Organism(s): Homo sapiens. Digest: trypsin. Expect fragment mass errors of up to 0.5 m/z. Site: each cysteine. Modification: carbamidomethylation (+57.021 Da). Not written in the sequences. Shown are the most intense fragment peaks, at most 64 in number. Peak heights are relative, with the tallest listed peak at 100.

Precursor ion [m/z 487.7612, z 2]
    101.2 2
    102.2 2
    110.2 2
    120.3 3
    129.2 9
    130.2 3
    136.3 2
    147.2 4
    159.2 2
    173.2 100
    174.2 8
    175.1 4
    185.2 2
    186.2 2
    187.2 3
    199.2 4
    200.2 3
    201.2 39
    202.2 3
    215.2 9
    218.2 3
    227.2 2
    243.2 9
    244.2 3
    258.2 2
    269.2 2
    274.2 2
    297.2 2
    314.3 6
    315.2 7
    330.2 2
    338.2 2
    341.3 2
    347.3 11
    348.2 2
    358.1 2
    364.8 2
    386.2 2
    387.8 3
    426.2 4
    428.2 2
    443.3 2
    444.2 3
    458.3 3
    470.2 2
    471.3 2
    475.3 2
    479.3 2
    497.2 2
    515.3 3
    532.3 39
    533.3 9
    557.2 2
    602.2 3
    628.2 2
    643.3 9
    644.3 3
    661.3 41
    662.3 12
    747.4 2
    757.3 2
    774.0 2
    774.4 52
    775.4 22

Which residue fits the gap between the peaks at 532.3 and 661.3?
Observed difference: 129.0. Matching residue: glutamate (E). Residue mass: 129.0.

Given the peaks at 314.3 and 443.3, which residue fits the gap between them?
Subtraction gives 129.0, which matches the residue mass of glutamate (E) (129.0).

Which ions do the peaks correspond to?
y1 +K	147.2
y2 +A	218.2
y3 +E	347.3
y5 +NA	532.3
y6 +E	661.3
y7 +L	774.4
y7++	387.8
b2 +SL	201.2
b3 +L	314.3
b4 +E	443.3
y1-H2O	129.2
y3-NH3	330.2
y5-NH3	515.3
y6-H2O	643.3
a2	173.2
y5 isotope	533.3
y6 isotope	662.3
y7 isotope	775.4

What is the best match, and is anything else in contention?
SLLENAEAK
Probability: 0.99
Also possible: n/a

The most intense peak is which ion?
The peak at m/z 173.2 is the ion a2, which here means the first 2 residues (SL), charge 1+, minus CO.

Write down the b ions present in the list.
b2, b3 and b4.